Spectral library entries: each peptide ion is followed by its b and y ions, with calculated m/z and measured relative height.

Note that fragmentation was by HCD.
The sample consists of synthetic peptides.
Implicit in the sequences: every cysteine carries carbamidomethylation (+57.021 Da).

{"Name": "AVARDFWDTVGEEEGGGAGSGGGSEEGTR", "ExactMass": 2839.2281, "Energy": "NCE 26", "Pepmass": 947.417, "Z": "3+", "ms2": [[171.11,0.06,"b(2)"],[175.12,0.11,"y(1)"],[242.15,0.05,"b(3)"],[333.19,0.16,"y(3)"],[398.25,0.05,"b(4)"],[462.23,0.13,"y(4)"],[468.70,0.03,"y(10)++"],[513.28,0.06,"b(5)"],[531.75,0.13,"b(9)++"],[561.24,0.05,"y(13)++"],[589.76,0.05,"y(14)++"],[591.27,0.06,"y(5)"],[609.80,0.05,"b(11)++"],[618.27,0.06,"y(15)++"],[660.35,0.11,"b(6)"],[674.32,0.06,"b(12)++"],[678.31,0.16,"y(6)"],[735.33,0.16,"y(7)"],[738.84,0.05,"b(13)++"],[792.35,0.32,"y(8)"],[840.34,0.08,"y(19)++"],[846.43,0.27,"b(7)"],[849.37,0.59,"y(9)"],[860.38,0.06,"b(16)++"],[888.89,0.06,"b(17)++"],[936.40,0.40,"y(10)"],[961.45,0.32,"b(8)"],[993.42,1.00,"y(11)"],[1062.50,0.35,"b(9)"],[1064.46,0.27,"y(12)"],[1121.48,0.17,"y(13)"],[1161.57,0.60,"b(10)"],[1178.50,0.22,"y(14)"],[1218.59,0.16,"b(11)"],[1235.52,0.49,"y(15)"],[1347.63,0.21,"b(12)"],[1364.57,0.16,"y(16)"],[1476.68,0.14,"b(13)"],[1493.61,0.10,"y(17)"],[1605.72,0.08,"b(14)"],[1679.67,0.10,"y(19)"],[1719.76,0.05,"b(16)"]]}

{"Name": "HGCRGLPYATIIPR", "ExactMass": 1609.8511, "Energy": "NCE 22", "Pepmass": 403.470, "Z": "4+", "ms2": [[136.59,0.01,"y(2)++"],[175.12,0.14,"y(1)"],[178.06,0.02,"b(3)++"],[193.13,0.06,"y(3)++"],[249.67,0.04,"y(4)++"],[272.17,0.92,"y(2)"],[300.20,0.08,"y(5)++"],[341.17,0.25,"b(6)++"],[371.85,0.05,"b(10)+++"],[385.26,0.91,"y(3)"],[389.69,0.26,"b(7)++"],[471.22,0.85,"b(8)++"],[498.34,0.58,"y(4)"],[506.74,1.00,"b(9)++"],[557.27,0.65,"b(10)++"],[599.39,0.34,"y(5)"],[613.81,0.09,"b(11)++"],[670.42,0.05,"y(6)"],[681.32,0.08,"b(6)"],[941.44,0.02,"b(8)"],[1012.48,0.01,"b(9)"],[1113.53,0.01,"b(10)"]]}

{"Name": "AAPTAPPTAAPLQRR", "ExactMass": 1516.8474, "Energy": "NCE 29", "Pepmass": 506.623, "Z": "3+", "ms2": [[143.08,0.04,"b(2)"],[175.12,0.04,"y(1)"],[341.18,0.01,"b(4)"],[412.22,0.02,"b(5)"],[505.30,0.17,"y(9)++"],[553.83,1.00,"y(10)++"],[589.34,0.66,"y(11)++"],[639.87,0.59,"y(12)++"],[669.42,0.01,"y(5)"],[688.39,0.40,"y(13)++"]]}

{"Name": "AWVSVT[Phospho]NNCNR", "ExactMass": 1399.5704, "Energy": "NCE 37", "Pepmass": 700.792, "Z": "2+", "ms2": [[175.12,0.13,"y(1)"],[258.12,1.00,"b(2)"],[357.19,0.05,"b(3)"],[449.19,0.05,"y(3)"],[563.24,0.12,"y(4)"],[677.28,0.23,"y(5)"],[1044.39,0.09,"y(8)"]]}

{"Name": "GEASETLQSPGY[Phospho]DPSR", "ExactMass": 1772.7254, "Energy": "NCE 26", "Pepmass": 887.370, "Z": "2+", "ms2": [[175.12,0.02,"y(1)"],[187.07,0.03,"b(2)"],[258.11,0.05,"b(3)"],[345.14,0.03,"b(4)"],[359.20,0.26,"y(3)"],[474.23,0.09,"y(4)"],[575.23,0.08,"b(6)"],[650.78,0.02,"y(11)++"],[688.31,0.13,"b(7)"],[715.30,0.02,"y(12)++"],[717.26,0.01,"y(5)"],[758.82,0.03,"y(13)++"],[774.28,0.07,"y(6)"],[794.34,0.03,"y(14)++"],[816.37,0.15,"b(8)"],[871.33,1.00,"y(7)"],[903.41,0.19,"b(9)"],[958.37,0.80,"y(8)"],[1086.43,0.06,"y(9)"],[1199.51,0.19,"y(10)"],[1300.56,0.17,"y(11)"],[1415.54,0.03,"b(13)"],[1429.60,0.02,"y(12)"],[1516.63,0.01,"y(13)"]]}

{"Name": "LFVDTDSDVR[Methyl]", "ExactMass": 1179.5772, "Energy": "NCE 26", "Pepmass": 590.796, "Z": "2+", "ms2": [[189.13,0.03,"y(1)"],[261.16,0.73,"b(2)"],[288.20,0.18,"y(2)"],[360.23,0.08,"b(3)"],[403.23,0.01,"y(3)"],[460.72,0.07,"y(8)++"],[475.26,0.05,"b(4)"],[490.26,0.07,"y(4)"],[534.25,0.07,"y(9)++"],[576.30,0.01,"b(5)"],[605.29,0.12,"y(5)"],[706.34,0.24,"y(6)"],[821.36,0.70,"y(7)"],[893.39,0.01,"b(8)"],[920.43,1.00,"y(8)"],[1067.50,0.09,"y(9)"]]}

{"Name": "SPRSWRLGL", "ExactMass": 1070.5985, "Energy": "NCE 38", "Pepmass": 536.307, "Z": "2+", "ms2": [[132.10,0.51,"y(1)"],[185.09,0.13,"b(2)"],[189.12,0.37,"y(2)"],[302.21,0.04,"y(3)"],[307.66,0.04,"b(5)++"],[341.19,0.13,"b(3)"],[385.71,0.52,"b(6)++"],[444.26,0.08,"y(7)++"],[458.31,0.13,"y(4)"],[470.76,0.16,"b(8)++"],[492.79,0.18,"y(8)++"],[614.30,0.15,"b(5)"],[644.39,0.23,"y(5)"],[731.42,1.00,"y(6)"]]}

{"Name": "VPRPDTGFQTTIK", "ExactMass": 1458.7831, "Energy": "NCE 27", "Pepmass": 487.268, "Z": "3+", "ms2": [[147.11,0.05,"y(1)"],[260.20,0.02,"y(2)"],[283.16,0.02,"b(5)++"],[333.68,0.01,"b(6)++"],[361.24,0.02,"y(3)"],[362.19,0.02,"b(7)++"],[369.21,0.03,"y(6)++"],[435.73,0.01,"b(8)++"],[448.25,0.02,"y(8)++"],[462.29,0.08,"y(4)"],[565.31,0.04,"b(5)"],[590.35,0.11,"y(5)"],[600.80,0.02,"b(11)++"],[632.34,0.05,"y(11)++"],[666.36,0.02,"b(6)"],[680.86,1.00,"y(12)++"],[723.38,0.11,"b(7)"],[737.42,0.05,"y(6)"],[794.44,0.04,"y(7)"],[870.45,0.03,"b(8)"],[895.49,0.02,"y(8)"],[1107.57,0.01,"y(10)"]]}

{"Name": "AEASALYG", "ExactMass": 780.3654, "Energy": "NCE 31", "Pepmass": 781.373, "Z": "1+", "ms2": [[201.09,1.00,"b(2)"],[239.10,0.37,"y(2)"],[272.12,0.88,"b(3)"],[352.19,0.18,"y(3)"],[359.16,0.46,"b(4)"],[430.19,0.94,"b(5)"],[543.28,0.43,"b(6)"]]}

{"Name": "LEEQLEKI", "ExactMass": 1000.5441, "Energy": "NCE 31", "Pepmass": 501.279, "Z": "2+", "ms2": [[132.10,0.67,"y(1)"],[243.13,1.00,"b(2)"],[260.20,0.65,"y(2)"],[372.18,0.07,"b(3)"],[389.24,0.23,"y(3)"],[500.24,0.24,"b(4)"],[502.32,0.27,"y(4)"],[630.38,0.15,"y(5)"],[759.42,0.82,"y(6)"],[870.46,0.26,"b(7)"],[888.47,0.61,"y(7)"]]}

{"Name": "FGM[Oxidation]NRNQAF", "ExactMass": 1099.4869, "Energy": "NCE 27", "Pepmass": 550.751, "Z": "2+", "ms2": [[166.09,0.48,"y(1)"],[205.10,0.13,"b(2)"],[237.12,0.38,"y(2)"],[352.13,0.07,"b(3)"],[365.18,0.03,"y(3)"],[368.66,0.14,"b(6)++"],[432.69,1.00,"b(7)++"],[448.71,0.07,"y(7)++"],[466.18,0.02,"b(4)"],[468.21,0.86,"b(8)++"],[477.22,0.08,"y(8)++"],[479.22,0.02,"y(4)"],[622.28,0.09,"b(5)"],[635.33,0.06,"y(5)"],[736.32,0.14,"b(6)"],[749.37,0.18,"y(6)"],[864.38,0.30,"b(7)"],[896.40,0.09,"y(7)"],[935.42,0.19,"b(8)"],[953.43,0.19,"y(8)"]]}

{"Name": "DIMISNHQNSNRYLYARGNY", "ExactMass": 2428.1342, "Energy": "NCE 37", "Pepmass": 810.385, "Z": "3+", "ms2": [[182.08,0.06,"y(1)"],[229.12,1.00,"b(2)"],[360.16,0.27,"b(3)"],[473.24,0.02,"b(4)"],[509.25,0.03,"y(4)"],[580.28,0.11,"y(5)"],[645.32,0.03,"y(10)++"],[688.84,0.05,"y(11)++"],[743.35,0.09,"y(6)"],[745.86,0.18,"y(12)++"],[809.89,0.23,"y(13)++"],[811.38,0.02,"b(7)"],[856.43,0.07,"y(7)"],[878.42,0.25,"y(14)++"],[935.44,0.16,"y(15)++"],[978.96,0.69,"y(16)++"],[1019.49,0.19,"y(8)"],[1035.50,0.29,"y(17)++"],[1101.02,0.25,"y(18)++"]]}